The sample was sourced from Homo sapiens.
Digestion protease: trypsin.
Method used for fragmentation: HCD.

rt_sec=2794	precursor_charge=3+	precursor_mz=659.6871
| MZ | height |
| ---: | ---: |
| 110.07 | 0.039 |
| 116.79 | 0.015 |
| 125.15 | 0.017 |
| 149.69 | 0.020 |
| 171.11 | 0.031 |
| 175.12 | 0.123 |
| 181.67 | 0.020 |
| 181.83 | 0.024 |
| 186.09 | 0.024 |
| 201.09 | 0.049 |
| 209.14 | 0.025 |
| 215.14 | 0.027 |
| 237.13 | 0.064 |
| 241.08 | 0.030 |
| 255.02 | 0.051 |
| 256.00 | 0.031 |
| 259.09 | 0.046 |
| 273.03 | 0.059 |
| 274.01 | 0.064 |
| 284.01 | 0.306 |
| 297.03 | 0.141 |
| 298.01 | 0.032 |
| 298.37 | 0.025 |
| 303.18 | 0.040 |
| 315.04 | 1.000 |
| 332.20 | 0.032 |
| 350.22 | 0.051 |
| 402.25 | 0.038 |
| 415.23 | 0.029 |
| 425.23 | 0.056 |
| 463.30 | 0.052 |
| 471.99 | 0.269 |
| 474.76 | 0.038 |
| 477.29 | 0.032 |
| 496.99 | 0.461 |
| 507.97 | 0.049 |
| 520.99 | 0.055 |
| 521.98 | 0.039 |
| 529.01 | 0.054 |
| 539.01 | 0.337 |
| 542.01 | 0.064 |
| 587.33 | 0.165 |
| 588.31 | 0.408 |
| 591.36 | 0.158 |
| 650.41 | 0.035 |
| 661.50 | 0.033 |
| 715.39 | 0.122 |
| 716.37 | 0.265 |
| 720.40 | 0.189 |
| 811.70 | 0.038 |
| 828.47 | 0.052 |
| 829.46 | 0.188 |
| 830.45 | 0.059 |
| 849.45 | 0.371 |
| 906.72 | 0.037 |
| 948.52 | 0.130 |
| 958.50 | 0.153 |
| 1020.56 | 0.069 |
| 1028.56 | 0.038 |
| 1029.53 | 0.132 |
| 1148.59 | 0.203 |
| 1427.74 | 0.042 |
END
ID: HVLLQEEVAELQGQ[+0.9840]VQR
Estimated confidence: 60%
Lower-ranked matches: HVLLQEEVAELQ[+0.9840]GQVQR [35%]
Measured neutral mass: 1976.039 Da
Labelled peaks for the first candidate:
H immonium: 110.07
int(VA): 171.11
y1: 175.12
int(QG): 186.09
int(AE): 201.09
a2: 209.14
b2: 237.13
int(EE): 259.09
y2: 303.18
b3-18: 332.20
b3: 350.22
y3: 402.25
y7^2: 415.23
b7^2: 425.23
b4: 463.30
b8^2: 474.76
y5: 588.31
b5: 591.36
y6: 716.37
b6: 720.40
y7: 829.46
b7: 849.45
b8: 948.52
y8: 958.50
y9: 1029.53
b10: 1148.59